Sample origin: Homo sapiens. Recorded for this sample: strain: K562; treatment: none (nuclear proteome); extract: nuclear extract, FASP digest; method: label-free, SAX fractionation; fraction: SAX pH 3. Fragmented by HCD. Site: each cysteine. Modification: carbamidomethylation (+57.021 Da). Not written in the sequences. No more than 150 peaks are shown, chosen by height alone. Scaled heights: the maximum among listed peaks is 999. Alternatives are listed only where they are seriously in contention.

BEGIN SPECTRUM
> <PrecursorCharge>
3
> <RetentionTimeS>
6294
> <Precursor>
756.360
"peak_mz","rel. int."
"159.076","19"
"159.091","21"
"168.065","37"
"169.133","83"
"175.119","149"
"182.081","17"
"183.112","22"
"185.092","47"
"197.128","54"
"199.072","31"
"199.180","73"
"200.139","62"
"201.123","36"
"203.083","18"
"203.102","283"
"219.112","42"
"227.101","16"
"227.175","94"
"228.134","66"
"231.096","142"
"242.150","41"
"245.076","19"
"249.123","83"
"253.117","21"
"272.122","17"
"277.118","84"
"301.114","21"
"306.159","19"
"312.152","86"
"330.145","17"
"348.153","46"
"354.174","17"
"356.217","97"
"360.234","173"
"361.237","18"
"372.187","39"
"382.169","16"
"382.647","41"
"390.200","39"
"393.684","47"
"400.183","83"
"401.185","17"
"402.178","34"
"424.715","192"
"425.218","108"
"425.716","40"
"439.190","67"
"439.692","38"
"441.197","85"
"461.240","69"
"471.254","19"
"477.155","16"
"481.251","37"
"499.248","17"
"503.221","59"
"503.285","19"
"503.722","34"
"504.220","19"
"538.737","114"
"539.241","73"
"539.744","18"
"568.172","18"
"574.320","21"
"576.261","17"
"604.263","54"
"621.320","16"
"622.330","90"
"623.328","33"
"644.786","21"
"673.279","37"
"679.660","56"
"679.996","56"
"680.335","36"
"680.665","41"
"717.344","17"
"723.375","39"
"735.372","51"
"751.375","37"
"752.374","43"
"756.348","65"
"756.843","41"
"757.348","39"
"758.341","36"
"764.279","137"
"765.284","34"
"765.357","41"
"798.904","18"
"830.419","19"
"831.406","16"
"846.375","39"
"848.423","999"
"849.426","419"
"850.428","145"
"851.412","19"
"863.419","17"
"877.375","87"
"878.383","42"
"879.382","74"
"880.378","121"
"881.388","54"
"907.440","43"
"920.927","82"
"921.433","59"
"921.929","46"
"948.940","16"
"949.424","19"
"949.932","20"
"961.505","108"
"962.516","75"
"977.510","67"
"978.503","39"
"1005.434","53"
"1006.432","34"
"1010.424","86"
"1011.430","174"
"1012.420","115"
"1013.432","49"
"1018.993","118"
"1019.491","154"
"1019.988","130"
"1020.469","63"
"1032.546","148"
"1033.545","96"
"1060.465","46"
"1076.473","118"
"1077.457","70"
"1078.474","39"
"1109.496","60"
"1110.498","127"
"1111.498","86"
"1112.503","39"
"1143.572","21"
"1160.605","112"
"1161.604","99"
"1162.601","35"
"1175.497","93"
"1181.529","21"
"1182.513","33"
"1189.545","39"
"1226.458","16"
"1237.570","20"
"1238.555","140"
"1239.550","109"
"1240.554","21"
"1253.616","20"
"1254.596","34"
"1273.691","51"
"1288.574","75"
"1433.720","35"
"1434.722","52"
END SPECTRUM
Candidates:
1. TEPVDEYCIQALPEFDGKR [99%]
PTMs: only the fixed ones
Elemental formula: C99H151N25O34S
Calculated mass: 2266.0576 Da
Backbone bonds with an ion: 14 of 18
Observed mass: 2266.058 Da
Residues the ladder does not order: T1-E2, P3-V4, F15-D16, G17-K18
Fragment ions: {"848.423": "y7", "849.426": "y7 13C", "203.102": "a2", "424.715": "y7 2+", "360.234": "y3", "1019.491": "y17 2+ 13C", "175.119": "y1", "1032.546": "y9", "850.428": "y7 13C2", "231.096": "b2", "1019.988": "y17 2+ 13C2", "1018.993": "y17 2+", "1160.605": "y10", "425.218": "y7 2+ 13C", "961.505": "y8", "1161.604": "y10 13C", "1033.545": "y9 13C", "622.330": "y5", "312.152": "internal PVD", "441.197": "internal EPVD", "920.927": "y15 2+", "962.516": "y8 13C", "921.433": "y15 2+ 13C", "679.660": "y17 3+", "679.996": "y17 3+ 13C", "604.263": "internal PVDEY", "1434.722": "y12 13C", "1273.691": "y11", "921.929": "y15 2+ 13C2", "680.665": "y17 3+ 13C3", "425.716": "y7 2+ 13C2", "481.251": "y8 2+", "751.375": "y6", "680.335": "y17 3+ 13C2", "1433.720": "y12", "1162.601": "y10 13C2", "402.178": "internal CIQ", "623.328": "y5 13C", "1143.572": "y10-NH3", "830.419": "y7-H2O", "361.237": "y3 13C", "798.904": "y13 2+", "568.172": "internal DEYC", "863.419": "y14 2+", "831.406": "y7-NH3"}
Probable co-eluting peptide: DGVGAVMDSMELER/2 at m/z 754.84, with b3 272.122, b5 400.183, b6 499.248, y7 879.382, y8 1010.424, y9 1109.496